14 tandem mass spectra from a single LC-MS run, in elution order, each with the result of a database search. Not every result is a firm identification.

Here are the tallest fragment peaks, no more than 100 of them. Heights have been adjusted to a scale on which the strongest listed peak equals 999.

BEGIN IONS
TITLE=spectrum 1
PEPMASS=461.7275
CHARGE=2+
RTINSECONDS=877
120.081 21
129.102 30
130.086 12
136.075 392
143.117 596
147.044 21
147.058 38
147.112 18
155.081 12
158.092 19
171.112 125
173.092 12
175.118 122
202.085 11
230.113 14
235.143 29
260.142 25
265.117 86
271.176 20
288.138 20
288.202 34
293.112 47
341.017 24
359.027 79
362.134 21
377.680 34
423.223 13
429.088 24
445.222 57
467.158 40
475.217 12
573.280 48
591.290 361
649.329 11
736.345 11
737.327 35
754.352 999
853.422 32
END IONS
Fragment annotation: none made
Candidate sequences: unidentified

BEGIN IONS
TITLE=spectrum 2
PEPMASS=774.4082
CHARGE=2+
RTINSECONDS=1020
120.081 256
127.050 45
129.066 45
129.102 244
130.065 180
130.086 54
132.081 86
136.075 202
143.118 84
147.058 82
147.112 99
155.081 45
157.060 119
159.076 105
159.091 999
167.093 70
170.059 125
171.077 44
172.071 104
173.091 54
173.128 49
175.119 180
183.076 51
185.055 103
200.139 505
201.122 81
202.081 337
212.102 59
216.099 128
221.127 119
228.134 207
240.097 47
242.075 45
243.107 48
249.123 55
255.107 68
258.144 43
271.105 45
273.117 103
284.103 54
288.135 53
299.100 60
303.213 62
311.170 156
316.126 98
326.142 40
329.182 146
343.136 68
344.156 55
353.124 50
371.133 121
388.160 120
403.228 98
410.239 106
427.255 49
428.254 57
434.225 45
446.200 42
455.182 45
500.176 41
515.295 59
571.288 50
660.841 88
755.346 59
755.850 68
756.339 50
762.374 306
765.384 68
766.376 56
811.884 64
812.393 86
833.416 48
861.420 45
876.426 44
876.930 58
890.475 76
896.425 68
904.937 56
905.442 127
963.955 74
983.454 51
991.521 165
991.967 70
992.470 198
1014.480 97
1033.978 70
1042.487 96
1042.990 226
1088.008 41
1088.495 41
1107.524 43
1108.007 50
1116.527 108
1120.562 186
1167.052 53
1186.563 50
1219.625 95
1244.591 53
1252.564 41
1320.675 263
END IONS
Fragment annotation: 120.081 imm. F | 129.066 b(1) | 175.119 y(1) | 200.139 a(2) | 228.134 b(2) | 311.170 b(3)-18 | 329.182 b(3) | 403.228 y(3) | 410.239 b(4)-18 | 428.254 b(4) | 660.841 y(11)^2 | 762.374 y(6) | 890.475 y(7) | 991.521 y(8) | 1120.562 y(9) | 1219.625 y(10) | 1320.675 y(11)
Candidate sequences:
1. [Carbamidomethyl]-AVTVETKPFDVER, probability 0.80

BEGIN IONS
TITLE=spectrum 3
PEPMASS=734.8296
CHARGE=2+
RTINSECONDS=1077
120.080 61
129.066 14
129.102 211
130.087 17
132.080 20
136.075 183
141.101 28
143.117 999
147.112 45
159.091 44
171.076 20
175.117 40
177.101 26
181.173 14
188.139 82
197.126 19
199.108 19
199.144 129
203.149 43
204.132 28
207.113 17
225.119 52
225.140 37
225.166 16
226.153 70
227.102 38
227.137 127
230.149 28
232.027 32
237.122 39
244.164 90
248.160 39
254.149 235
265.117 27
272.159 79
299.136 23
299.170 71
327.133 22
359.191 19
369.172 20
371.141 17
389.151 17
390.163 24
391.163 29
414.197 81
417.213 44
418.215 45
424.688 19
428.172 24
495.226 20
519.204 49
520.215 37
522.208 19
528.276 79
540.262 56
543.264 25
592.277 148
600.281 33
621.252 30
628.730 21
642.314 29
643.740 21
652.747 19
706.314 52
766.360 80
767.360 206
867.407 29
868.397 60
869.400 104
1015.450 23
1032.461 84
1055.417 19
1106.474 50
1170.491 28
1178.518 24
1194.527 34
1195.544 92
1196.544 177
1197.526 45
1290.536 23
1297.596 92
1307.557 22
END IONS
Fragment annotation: 129.102 y(1)-18 | 130.087 y(1)-17 | 136.075 imm. Y | 143.117 a(1) | 147.112 y(1) | 159.091 imm. W | 204.132 y(2) | 299.170 b(2) | 389.151 int(PGSM[Oxidation]) | 414.197 b(3) | 495.226 y(5) | 528.276 y(6)-64 | 592.277 y(6) | 600.281 b(4) | 642.314 y(7)-64 | 706.314 y(7) | 1170.491 y(10)
Candidate sequences:
1. [Carbamidomethyl]-LQDWYNPGSM[Oxidation]GK, probability 0.75

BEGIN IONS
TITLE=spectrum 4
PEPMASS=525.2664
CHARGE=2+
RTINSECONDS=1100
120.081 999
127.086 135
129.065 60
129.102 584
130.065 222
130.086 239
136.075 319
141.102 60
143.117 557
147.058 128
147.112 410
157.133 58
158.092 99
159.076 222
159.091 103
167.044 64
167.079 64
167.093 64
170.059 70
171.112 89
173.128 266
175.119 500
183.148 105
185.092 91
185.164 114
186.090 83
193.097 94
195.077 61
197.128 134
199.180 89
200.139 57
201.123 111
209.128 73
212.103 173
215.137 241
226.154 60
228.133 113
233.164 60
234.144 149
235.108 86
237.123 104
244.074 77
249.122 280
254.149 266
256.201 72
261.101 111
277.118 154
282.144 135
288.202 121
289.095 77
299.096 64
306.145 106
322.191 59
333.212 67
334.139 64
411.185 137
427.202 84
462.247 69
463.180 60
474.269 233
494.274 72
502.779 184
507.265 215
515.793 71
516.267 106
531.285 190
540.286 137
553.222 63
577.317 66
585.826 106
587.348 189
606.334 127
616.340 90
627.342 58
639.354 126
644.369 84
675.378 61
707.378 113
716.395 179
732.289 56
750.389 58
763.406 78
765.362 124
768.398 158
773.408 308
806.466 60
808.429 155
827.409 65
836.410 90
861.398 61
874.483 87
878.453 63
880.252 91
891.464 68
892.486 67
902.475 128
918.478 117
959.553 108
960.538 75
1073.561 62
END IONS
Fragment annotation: 120.081 imm. F | 158.092 y(1)-17 | 175.119 y(1) | 306.145 a(2) | 334.139 b(2) | 463.180 b(3) | 474.269 y(4) | 516.267 precursor-18^2 | 587.348 y(5) | 716.395 y(6)
Candidate sequences:
1. [Carbamidomethyl]-FEEIGLER, probability 0.30
2. FEE[Carbamidomethyl]IGLER, probability 0.20
3. FE[Carbamidomethyl]EIGLER, probability 0.15
4. FEEIGLE[Carbamidomethyl]R, probability 0.05
Localization is not certain.

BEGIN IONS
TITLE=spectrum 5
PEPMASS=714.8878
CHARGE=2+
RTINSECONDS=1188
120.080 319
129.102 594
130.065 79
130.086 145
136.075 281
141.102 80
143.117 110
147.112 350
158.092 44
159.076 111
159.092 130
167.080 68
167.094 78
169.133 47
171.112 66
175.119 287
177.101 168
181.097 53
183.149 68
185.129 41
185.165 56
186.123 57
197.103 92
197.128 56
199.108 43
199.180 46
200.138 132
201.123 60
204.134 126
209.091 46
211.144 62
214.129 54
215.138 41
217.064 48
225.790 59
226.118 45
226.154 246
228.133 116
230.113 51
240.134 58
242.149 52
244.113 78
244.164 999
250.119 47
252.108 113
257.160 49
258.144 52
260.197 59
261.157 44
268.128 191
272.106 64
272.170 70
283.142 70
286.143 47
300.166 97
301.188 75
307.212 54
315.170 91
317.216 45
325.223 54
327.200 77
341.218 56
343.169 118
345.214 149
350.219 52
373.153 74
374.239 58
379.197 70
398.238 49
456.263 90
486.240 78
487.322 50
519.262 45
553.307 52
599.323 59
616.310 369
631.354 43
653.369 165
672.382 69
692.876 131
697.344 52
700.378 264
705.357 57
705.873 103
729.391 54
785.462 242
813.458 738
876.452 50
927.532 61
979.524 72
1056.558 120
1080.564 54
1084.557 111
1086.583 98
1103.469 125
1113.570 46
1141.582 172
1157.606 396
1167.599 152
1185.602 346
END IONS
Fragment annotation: 120.080 imm. F | 129.102 y(1)-18 | 130.086 y(1)-17 | 147.112 y(1) | 197.103 b(2)-17 | 214.129 b(2) | 226.154 y(2)-18 | 244.164 y(2) | 327.200 y(3)-18 | 343.169 b(3) | 345.214 y(3) | 373.153 int(PC[Propionamide]T) | 374.239 int(LFL) | 519.262 y(4) | 553.307 b(5) | 599.323 y(10)-18^2 | 616.310 y(5) | 672.382 a(6) | 700.378 b(6) | 705.873 precursor-18^2 | 729.391 y(6) | 785.462 a(7) | 813.458 b(7) | 876.452 y(7) | 1056.558 a(9) | 1084.557 b(9) | 1157.606 a(10) | 1167.599 b(10)-18 | 1185.602 b(10)
Candidate sequences:
1. GREPLFLPC[Propionamide]TPK, probability 0.90
PTMs: propionamide on C9
Intensity explained: 53%
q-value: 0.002

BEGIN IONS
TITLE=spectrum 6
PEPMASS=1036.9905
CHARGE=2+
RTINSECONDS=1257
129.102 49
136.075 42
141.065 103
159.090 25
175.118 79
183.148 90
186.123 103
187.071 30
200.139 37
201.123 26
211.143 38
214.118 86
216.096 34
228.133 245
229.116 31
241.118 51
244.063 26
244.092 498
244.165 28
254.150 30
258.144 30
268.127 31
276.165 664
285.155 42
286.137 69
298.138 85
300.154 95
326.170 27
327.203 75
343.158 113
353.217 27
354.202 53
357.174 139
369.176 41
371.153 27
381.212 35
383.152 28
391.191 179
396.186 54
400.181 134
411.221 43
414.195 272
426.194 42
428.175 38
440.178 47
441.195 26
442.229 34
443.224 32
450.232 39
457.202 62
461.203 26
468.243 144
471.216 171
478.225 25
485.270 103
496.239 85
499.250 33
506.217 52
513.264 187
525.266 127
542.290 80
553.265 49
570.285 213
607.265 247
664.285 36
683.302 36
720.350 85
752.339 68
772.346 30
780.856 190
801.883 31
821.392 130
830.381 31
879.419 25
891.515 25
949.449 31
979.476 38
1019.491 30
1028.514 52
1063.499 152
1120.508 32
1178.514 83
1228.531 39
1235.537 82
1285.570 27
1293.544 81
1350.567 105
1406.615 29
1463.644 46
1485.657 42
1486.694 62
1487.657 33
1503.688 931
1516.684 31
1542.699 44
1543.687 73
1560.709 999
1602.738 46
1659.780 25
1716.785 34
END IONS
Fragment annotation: 175.118 y(1) | 183.148 int(PL-28) | 186.123 int(NV-28) | 187.071 b(2) | 200.139 int(LN-28) | 201.123 int(DL-28) | 211.143 int(PL) | 214.118 int(NV) | 228.133 int(LN) | 229.116 int(DL) | 258.144 int(LD[Carbamidomethyl]-28) | 276.165 y(2) | 286.137 int(LD[Carbamidomethyl]) | 300.154 b(3) | 327.203 int(LNV) | 343.158 int(DLN) | 391.191 y(3) | 396.186 b(4)-18 | 414.195 b(4) | 442.229 int(DLNV) | 485.270 a(5) | 496.239 b(5)-17 | 506.217 y(4) | 513.264 b(5) | 607.265 y(5) | 720.350 y(6) | 772.346 y(13)-17^2 | 780.856 y(13)^2 | 821.392 y(7) | 830.381 y(14)^2 | 949.449 y(8) | 1063.499 y(9) | 1178.514 y(10) | 1235.537 b(11)-17 | 1350.567 y(11) | 1463.644 y(12) | 1542.699 y(13)-18 | 1543.687 y(13)-17 | 1560.709 y(13) | 1659.780 y(14)
Candidate sequences:
1. ADLNVPLD[Carbamidomethyl]DNQTITDDTR, probability 0.35
2. ADLNVPLDD[Carbamidomethyl]NQTITDDTR, probability 0.30
Localization is not certain.

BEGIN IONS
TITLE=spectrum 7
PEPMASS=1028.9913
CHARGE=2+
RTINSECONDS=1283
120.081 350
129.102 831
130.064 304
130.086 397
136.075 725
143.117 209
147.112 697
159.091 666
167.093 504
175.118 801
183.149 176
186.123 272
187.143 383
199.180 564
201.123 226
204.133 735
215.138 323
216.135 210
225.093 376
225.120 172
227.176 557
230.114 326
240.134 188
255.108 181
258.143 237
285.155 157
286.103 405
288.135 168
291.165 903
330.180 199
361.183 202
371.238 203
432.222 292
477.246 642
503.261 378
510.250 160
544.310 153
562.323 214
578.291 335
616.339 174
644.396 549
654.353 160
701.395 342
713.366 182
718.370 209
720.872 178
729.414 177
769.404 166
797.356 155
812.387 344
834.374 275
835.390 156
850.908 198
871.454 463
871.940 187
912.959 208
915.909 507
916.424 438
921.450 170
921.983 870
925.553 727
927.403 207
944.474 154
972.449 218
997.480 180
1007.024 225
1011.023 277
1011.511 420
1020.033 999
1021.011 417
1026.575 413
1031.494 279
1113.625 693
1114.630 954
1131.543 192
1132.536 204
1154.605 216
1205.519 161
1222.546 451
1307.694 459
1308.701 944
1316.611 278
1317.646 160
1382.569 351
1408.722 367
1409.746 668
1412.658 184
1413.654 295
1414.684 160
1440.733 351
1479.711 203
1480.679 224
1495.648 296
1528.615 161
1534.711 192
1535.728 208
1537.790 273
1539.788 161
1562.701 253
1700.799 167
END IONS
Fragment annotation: 129.102 y(1)-18 | 130.086 y(1)-17 | 136.075 imm. Y | 147.112 y(1) | 159.091 imm. W | 186.123 y(2)-18 | 199.180 a(2) | 204.133 y(2) | 227.176 b(2) | 291.165 y(3) | 477.246 y(4) | 544.310 b(5)-18 | 562.323 b(5) | 578.291 y(5) | 812.387 y(7) | 834.374 y(14)^2 | 915.909 y(15)^2 | 927.403 y(8) | 972.449 y(16)^2 | 1011.511 b(8)-18 | 1205.519 y(10)-17 | 1222.546 y(10) | 1316.611 b(11) | 1382.569 y(11) | 1479.711 b(12) | 1495.648 y(12) | 1562.701 b(13)-18
Candidate sequences:
1. ILYTALC[Carbamidomethyl]H[Carbamidomethyl]TDAYTWSGK, probability 0.70
2. ILYTALC[Carbamidomethyl]HTD[Carbamidomethyl]AYTWSGK, probability 0.05
Localization is not certain.

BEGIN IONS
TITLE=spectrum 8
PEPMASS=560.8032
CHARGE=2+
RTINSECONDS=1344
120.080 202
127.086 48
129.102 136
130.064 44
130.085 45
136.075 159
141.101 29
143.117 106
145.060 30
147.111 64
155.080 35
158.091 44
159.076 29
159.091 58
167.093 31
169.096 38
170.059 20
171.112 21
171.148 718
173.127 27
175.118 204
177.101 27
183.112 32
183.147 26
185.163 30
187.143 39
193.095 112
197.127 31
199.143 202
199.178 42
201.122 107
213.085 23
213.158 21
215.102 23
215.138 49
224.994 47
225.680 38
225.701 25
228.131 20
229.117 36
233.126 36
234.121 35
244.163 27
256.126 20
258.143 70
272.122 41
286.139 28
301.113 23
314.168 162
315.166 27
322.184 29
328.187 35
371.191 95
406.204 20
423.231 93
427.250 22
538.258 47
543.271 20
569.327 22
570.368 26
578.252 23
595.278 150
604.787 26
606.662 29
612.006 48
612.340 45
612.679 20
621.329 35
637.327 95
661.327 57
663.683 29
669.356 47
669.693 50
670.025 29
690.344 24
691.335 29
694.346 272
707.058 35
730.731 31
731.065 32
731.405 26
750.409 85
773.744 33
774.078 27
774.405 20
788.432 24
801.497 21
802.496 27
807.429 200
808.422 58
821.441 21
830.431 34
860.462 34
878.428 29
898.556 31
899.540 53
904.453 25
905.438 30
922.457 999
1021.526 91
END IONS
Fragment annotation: 120.080 imm. F | 158.091 y(1)-17 | 171.148 a(2) | 175.118 y(1) | 185.163 int(IV-28) | 199.143 b(2) | 201.122 int(DI-28) | 213.158 int(IV) | 215.102 int(VD) | 229.117 int(DI) | 272.122 int(VD[Carbamidomethyl]) | 314.168 b(3) | 322.184 y(2) | 406.204 y(3)-17 | 423.231 y(3) | 427.250 b(4) | 578.252 y(4)-17 | 595.278 y(4) | 694.346 y(5) | 807.429 y(6) | 904.453 y(7)-18 | 905.438 y(7)-17 | 922.457 y(7) | 1021.526 y(8)
Candidate sequences:
1. VVDIVD[Carbamidomethyl]TFR, probability 0.75

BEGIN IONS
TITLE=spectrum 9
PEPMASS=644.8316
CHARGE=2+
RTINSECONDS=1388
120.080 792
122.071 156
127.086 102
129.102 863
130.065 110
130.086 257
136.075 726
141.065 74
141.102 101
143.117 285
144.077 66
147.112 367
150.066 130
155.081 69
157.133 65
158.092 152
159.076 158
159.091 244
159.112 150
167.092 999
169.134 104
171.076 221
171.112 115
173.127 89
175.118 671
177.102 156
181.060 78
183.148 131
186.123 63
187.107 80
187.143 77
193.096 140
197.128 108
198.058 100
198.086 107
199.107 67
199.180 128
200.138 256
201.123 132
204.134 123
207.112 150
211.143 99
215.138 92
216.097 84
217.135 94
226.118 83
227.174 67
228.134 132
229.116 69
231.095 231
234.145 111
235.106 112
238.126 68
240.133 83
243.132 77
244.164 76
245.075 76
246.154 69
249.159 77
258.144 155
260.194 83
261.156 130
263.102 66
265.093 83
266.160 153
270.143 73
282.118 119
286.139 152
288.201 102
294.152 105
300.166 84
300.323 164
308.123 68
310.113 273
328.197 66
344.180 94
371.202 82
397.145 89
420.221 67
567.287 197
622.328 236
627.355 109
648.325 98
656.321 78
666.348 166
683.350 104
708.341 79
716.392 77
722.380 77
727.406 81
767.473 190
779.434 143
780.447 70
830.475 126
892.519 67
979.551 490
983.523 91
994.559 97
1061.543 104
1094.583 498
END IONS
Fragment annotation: 120.080 imm. F | 158.092 y(1)-17 | 167.092 a(1) | 175.118 y(1) | 282.118 a(2) | 310.113 b(2) | 397.145 b(3) | 420.221 y(4) | 567.287 y(5) | 666.348 y(6) | 722.380 b(6) | 779.434 y(7) | 892.519 y(8) | 979.551 y(9) | 1094.583 y(10)
Candidate sequences:
1. H[Carbamidomethyl]DSLLVFSTGR, probability 0.55
2. [Carbamidomethyl]-HDSLLVFSTGR, probability 0.35
Localization is not certain.

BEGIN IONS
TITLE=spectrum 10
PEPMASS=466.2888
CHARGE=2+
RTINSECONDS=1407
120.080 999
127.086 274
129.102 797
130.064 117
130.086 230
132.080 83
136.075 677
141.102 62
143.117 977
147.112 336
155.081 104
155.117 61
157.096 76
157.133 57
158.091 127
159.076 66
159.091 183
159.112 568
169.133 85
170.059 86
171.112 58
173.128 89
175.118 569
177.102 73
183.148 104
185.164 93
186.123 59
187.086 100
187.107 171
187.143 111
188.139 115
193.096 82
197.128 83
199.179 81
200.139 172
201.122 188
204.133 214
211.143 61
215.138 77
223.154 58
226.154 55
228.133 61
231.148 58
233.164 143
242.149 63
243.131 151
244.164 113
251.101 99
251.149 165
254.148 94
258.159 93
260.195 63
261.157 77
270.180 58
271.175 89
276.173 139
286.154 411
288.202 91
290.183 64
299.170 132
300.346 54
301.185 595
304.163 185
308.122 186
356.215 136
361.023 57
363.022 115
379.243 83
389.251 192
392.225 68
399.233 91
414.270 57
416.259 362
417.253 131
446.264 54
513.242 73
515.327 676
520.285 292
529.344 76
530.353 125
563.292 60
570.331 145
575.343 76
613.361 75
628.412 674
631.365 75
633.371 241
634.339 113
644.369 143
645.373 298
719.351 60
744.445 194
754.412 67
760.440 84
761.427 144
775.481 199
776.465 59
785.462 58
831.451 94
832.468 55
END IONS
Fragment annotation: 120.080 imm. F | 129.102 a(1) | 157.096 b(1) | 158.091 y(1)-17 | 175.118 y(1) | 271.175 y(2)-17 | 276.173 a(2) | 286.154 b(2)-18 | 288.202 y(2) | 304.163 b(2) | 389.251 a(3) | 399.233 b(3)-18 | 416.259 y(3) | 417.253 b(3) | 515.327 y(4) | 628.412 y(5) | 644.369 b(5) | 775.481 y(6)
Candidate sequences:
1. [Formyl]-KFLVQLR, probability 0.85
PTMs: formylation on the N-terminus
Intensity explained: 34%
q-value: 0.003

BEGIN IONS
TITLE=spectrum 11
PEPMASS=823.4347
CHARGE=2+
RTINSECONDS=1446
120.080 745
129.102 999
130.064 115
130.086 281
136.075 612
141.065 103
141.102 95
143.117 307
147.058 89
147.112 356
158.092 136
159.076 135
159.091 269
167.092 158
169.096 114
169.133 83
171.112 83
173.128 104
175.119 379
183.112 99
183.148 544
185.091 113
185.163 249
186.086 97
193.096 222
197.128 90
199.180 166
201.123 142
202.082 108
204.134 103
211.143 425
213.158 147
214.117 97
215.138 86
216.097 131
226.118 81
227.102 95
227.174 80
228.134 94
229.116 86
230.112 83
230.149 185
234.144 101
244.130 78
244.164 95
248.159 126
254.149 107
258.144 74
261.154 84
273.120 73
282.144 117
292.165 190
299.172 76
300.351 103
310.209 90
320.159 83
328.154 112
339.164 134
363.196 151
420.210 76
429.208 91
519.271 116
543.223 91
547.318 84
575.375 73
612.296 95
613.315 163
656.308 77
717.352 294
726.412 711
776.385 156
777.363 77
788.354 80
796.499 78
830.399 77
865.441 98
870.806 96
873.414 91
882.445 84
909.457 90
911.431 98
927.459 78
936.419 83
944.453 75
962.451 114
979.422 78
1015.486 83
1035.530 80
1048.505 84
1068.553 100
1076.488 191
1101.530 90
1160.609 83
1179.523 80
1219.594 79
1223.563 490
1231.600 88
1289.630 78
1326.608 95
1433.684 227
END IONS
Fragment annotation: 120.080 imm. F | 158.092 y(1)-17 | 175.119 y(1) | 185.163 a(2) | 213.158 b(2) | 310.209 b(3) | 363.196 y(3) | 547.318 y(5) | 612.296 y(10)^2 | 717.352 y(12)^2 | 776.385 y(7) | 944.453 y(8)-18 | 962.451 y(8) | 1076.488 y(9) | 1223.563 y(10) | 1433.684 y(12)
Candidate sequences:
1. VIPIFNE[Carbamidomethyl]NDAISTR, probability 0.75

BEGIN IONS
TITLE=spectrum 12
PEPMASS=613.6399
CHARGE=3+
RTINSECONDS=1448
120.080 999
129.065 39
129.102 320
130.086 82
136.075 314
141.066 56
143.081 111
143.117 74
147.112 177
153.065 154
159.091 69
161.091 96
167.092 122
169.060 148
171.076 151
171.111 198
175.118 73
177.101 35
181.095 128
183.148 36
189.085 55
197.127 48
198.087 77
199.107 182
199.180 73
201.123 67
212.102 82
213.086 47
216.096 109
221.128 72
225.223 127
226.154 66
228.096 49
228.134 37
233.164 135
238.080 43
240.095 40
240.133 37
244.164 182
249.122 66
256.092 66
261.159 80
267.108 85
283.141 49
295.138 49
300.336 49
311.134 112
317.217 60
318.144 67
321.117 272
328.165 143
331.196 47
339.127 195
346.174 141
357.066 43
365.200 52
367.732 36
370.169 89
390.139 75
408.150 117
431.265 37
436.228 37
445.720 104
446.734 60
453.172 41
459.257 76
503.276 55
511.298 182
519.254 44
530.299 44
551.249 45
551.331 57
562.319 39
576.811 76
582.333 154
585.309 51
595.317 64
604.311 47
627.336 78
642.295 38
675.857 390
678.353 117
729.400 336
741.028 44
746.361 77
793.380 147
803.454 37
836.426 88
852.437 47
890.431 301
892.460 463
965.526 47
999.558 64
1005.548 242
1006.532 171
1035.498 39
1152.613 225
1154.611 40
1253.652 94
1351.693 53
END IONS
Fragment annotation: 120.080 imm. F | 129.102 y(1)-18 | 130.086 y(1)-17 | 136.075 imm. Y | 147.112 y(1) | 169.060 b(2)-18 | 256.092 b(3)-18 | 317.217 y(3) | 328.165 int(PTF-18) | 346.174 int(PTF) | 365.200 y(6)^2 | 436.228 int(AH[Carbamidomethyl]GL) | 446.734 y(7)^2 | 459.257 int(PTFL) | 503.276 y(8)^2 | 511.298 y(4) | 576.811 y(9)^2 | 582.333 y(5) | 627.336 y(10)^2 | 675.857 y(11)^2 | 729.400 y(6) | 892.460 y(7) | 1005.548 y(8) | 1152.613 y(9) | 1253.652 y(10)
Candidate sequences:
1. EGSTNPTFLYFAH[Carbamidomethyl]GLK, probability 0.75

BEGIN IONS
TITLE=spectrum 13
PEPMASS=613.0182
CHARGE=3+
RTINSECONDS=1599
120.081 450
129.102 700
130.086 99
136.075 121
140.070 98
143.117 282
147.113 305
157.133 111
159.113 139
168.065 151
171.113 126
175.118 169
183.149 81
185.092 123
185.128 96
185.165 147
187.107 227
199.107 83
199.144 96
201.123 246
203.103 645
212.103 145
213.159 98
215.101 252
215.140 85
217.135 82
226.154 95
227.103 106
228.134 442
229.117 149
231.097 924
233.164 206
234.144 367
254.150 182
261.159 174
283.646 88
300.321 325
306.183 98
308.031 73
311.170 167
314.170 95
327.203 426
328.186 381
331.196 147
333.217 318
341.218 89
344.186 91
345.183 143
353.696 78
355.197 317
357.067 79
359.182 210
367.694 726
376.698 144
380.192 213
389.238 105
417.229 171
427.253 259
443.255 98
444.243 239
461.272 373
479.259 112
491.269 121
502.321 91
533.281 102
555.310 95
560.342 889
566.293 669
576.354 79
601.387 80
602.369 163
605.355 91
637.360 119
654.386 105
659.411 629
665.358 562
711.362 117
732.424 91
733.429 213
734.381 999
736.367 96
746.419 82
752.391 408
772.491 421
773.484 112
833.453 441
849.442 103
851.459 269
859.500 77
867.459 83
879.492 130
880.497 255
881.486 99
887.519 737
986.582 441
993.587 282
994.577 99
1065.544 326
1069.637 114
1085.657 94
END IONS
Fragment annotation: 129.102 a(1) | 130.086 y(1)-17 | 147.113 y(1) | 159.113 int(VS-28) | 171.113 int(PT-28) | 185.165 int(LV-28) | 187.107 int(VS) | 199.107 int(PT) | 199.144 int(VV) | 201.123 int(DL-28) | 212.103 int(PN) | 213.159 int(LV) | 215.101 int(VD) | 226.154 a(2) | 228.134 int(VQ) | 229.117 int(DL) | 234.144 y(2) | 254.150 b(2) | 311.170 int(PNV) | 314.170 int(VVD) | 327.203 a(3) | 328.186 int(VDL) | 333.217 y(3) | 355.197 b(3) | 427.253 int(VVDL) | 443.255 y(4)-18 | 444.243 y(4)-17 | 461.272 y(4) | 560.342 y(5) | 566.293 b(5) | 659.411 y(6) | 665.358 b(6) | 734.381 b(7)-18 | 752.391 b(7) | 772.491 y(7) | 833.453 b(8)-18 | 851.459 b(8) | 887.519 y(8) | 986.582 y(9) | 1065.544 b(10) | 1085.657 y(10)
Candidate sequences:
1. [Carbamidomethyl]-VPTPNVSVVDLVVQVSK, probability 0.60

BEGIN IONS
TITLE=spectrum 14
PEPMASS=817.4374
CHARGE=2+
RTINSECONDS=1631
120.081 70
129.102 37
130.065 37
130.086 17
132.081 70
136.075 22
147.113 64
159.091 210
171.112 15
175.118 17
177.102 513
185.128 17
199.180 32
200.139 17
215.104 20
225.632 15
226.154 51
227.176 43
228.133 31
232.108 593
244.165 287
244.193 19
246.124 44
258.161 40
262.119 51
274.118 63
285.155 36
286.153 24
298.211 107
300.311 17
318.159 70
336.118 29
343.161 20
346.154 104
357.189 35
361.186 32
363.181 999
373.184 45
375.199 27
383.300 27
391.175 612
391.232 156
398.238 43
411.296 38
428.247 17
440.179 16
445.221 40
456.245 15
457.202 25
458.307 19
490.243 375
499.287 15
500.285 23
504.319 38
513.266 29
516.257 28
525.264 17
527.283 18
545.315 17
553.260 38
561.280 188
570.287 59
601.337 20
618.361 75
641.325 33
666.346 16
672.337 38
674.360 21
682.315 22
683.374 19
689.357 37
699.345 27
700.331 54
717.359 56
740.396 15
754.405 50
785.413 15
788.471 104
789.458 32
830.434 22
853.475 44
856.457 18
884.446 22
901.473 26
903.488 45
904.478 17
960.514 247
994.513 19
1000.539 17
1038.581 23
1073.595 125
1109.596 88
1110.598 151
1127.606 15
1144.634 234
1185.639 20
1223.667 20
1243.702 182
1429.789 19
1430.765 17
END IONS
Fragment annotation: 120.081 imm. F | 129.102 y(1)-18 | 130.086 y(1)-17 | 147.113 y(1) | 159.091 imm. W | 171.112 int(VA) | 177.102 a(1) | 185.128 int(AL) | 200.139 int(IN-28) | 226.154 y(2)-18 | 228.133 int(IN) | 244.165 y(2) | 258.161 int(WV-28) | 285.155 int(GIN) | 286.153 int(WV) | 343.161 int(LGDG) | 357.189 int(WVA) | 363.181 a(2) | 375.199 int(NLF) | 391.175 b(2) | 391.232 y(3) | 398.238 int(GINL) | 490.243 b(3) | 504.319 y(4) | 561.280 b(4) | 601.337 y(5)-17 | 618.361 y(5) | 674.360 b(5) | 788.471 y(7) | 903.488 y(8) | 960.514 y(9) | 1073.595 y(10) | 1127.606 y(11)-17 | 1144.634 y(11) | 1243.702 y(12) | 1429.789 y(13)
Candidate sequences:
1. [Carbamidomethyl]-FWVALGDGINLFPK, probability 0.90
PTMs: carbamidomethylation on the N-terminus
Intensity explained: 64%
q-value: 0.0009

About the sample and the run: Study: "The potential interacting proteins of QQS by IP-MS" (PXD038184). Species: Arabidopsis thaliana. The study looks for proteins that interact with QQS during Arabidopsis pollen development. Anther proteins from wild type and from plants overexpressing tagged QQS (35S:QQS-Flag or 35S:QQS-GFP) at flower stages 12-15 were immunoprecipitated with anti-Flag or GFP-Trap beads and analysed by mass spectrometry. The sample: material: anthers; time: flower stage 12-15; extract: immunoprecipitate. Digested with trypsin. Note that the data were acquired on LTQ with HCD fragmentation.